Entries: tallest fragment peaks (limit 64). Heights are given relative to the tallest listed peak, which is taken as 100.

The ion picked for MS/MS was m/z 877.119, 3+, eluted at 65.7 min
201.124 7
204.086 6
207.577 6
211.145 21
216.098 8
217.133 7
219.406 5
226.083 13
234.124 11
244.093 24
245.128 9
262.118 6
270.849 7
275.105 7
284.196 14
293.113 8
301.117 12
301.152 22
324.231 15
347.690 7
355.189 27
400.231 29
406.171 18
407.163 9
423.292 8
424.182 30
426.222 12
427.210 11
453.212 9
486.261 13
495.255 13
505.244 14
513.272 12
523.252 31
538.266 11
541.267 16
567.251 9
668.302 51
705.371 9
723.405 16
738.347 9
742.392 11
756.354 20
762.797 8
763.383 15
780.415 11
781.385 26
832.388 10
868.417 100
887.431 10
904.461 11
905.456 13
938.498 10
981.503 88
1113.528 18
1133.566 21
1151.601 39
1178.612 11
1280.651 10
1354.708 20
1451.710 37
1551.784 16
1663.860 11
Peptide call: ENPTVSQPLLVGNEGLLSLTNYDR
Estimated probability: 0.90
Modifications: none; Elemental formula: C114H185N31O40; Explained intensity: 56%; Protein match: Lipase member H-like (LOC113519513, A0A6J3C5Z0); Order not fixed by the main ion series: E1-N2, P3-V5, S6-Q7, P8-L9, L10-V11, G12-N13, G15-L16, Y22-R24
Labelled peaks:
868.42 → y7+
981.50 → y8+
668.30 → y5+
1151.60 → y10+
1451.71 → y13+
523.25 → b5-H2O+
424.18 → b4-H2O+
781.39 → y6+
244.09 → b2+
211.15 → int. PL
756.35 → b7+
541.27 → b5+
324.23 → int. PLL
284.20 → int. GLL
226.08 → b2-H2O+
513.27 → a5+
301.12 → int. GNE
1663.86 → y15+
1280.65 → y11+
453.21 → y3+
567.25 → y4+
738.35 → b7-H2O+
216.10 → a2+
201.12 → int. TV

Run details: Biological source: Galleria mellonella. Saliva diluted in Tris-Cl/NaCl/DTT/glycerol buffer; tryptic peptides separated on Easy-nLC 1000 with PepMap C18 (15 cm), 60 min gradient; Q Exactive HF, data-dependent top-15 HCD, positive mode; Sequest/Proteome Discoverer search. Sample details: material: saliva; time: larva; medium: beeswax. Proteins were digested with trypsin. MS/MS acquired on Q Exactive HF.